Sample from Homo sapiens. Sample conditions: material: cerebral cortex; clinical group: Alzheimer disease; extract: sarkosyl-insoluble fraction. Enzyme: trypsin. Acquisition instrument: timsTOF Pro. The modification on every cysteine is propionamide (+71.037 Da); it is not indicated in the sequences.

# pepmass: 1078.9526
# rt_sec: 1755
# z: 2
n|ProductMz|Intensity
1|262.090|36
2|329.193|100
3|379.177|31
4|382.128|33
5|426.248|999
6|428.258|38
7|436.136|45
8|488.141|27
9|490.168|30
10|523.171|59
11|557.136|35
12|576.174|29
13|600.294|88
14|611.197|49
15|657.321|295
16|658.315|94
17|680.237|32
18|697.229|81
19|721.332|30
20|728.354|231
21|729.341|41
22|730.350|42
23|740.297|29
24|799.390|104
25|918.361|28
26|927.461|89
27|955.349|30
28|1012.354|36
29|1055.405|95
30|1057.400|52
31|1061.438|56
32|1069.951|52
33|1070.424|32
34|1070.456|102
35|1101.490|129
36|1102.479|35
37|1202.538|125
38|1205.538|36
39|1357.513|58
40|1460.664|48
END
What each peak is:
329.193  y3
426.248  y4
600.294  y5
657.321  y6
728.354  y7
799.390  y8
927.461  y9
1101.490  y10
1202.538  y11
658.315  y12++
730.350  y14++
262.090  b2
436.136  b3
523.171  b4
697.229  b6
1055.405  b10
1357.513  b12
721.332  y14-H2O++
1069.951  precursor-NH3++
1070.456  precursor-NH3++ 13C
Best candidate: CSCSSSSGLTCQAAGCPPGR at M+1 (toss-up, 40%)
Precursor neutral mass: 2155.891 Da (M+1 peak)